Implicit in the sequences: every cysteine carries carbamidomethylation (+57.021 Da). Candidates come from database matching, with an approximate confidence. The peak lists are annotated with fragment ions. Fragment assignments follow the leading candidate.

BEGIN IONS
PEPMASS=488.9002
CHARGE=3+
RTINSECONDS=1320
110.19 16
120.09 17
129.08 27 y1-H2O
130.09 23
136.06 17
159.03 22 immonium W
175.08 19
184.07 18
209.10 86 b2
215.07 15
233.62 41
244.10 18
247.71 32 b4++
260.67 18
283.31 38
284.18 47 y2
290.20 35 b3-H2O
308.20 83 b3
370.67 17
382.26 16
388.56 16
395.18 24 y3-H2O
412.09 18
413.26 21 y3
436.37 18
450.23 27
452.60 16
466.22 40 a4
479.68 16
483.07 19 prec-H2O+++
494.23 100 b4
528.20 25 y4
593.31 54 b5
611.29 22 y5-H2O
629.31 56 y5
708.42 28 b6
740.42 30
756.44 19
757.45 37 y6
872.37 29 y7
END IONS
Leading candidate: HAVWVDQTDEHK
Conf.: 99%
Elemental formula: C64H93N19O21
Monoisotopic mass: 1463.6793 Da
Explained intensity: 65%
Bond coverage: 9 of 11
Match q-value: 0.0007
Neutral mass: 1463.679 Da

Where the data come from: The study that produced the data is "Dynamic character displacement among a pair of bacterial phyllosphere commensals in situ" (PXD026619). Species in the dataset: Rhizobium sp. Leaf68 and Sphingomonas sp. Leaf257. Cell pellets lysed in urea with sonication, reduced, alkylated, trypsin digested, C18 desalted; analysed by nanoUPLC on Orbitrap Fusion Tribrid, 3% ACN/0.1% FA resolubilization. Protein cleavage by trypsin. The peptide ions were fragmented by HCD; the mass spectrometer was Orbitrap Fusion. The fragment scans are low resolution (about ±0.5 m/z).